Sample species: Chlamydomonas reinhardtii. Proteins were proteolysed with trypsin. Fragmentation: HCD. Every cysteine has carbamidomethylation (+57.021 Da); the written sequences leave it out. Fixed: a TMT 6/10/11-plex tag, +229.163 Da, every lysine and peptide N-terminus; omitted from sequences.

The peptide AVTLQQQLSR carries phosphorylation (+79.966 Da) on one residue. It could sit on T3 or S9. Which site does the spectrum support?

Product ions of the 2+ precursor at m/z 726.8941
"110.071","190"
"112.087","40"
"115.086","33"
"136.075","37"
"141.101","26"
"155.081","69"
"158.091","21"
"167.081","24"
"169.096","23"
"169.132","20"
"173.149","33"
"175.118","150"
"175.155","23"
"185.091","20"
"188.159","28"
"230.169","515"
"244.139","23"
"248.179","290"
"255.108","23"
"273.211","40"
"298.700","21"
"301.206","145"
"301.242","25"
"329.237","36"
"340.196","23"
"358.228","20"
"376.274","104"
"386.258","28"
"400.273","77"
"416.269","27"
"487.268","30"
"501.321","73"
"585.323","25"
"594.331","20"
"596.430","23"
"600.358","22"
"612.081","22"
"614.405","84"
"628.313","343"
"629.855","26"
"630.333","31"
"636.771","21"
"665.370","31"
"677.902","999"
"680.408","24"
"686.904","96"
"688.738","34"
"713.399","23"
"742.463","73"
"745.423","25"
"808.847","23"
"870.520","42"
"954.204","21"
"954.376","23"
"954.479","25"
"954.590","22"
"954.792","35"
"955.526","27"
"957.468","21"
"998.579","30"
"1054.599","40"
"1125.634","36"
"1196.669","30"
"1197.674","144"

With the modification at S9, the peptide reads AVTLQQQLS(ph)R. A fit to b3 at 501.321, b4 at 614.405 and b5 at 742.463 is obtained with S9 and not with T3.

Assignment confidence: confident
Peak assignments:
m/z 175.118: y1
m/z 301.206: b1
m/z 400.273: b2
m/z 501.321: b3
m/z 614.405: b4
m/z 742.463: b5
m/z 870.520: b6
m/z 998.579: b7
m/z 158.091: y1-NH3
m/z 244.139: y2-H3PO4
m/z 955.526: y8-H3PO4
m/z 1054.599: y9-H3PO4
m/z 273.211: a1
m/z 677.902: prec-H3PO4²⁺
m/z 112.087: immonium R-NH3
m/z 230.169: whole tag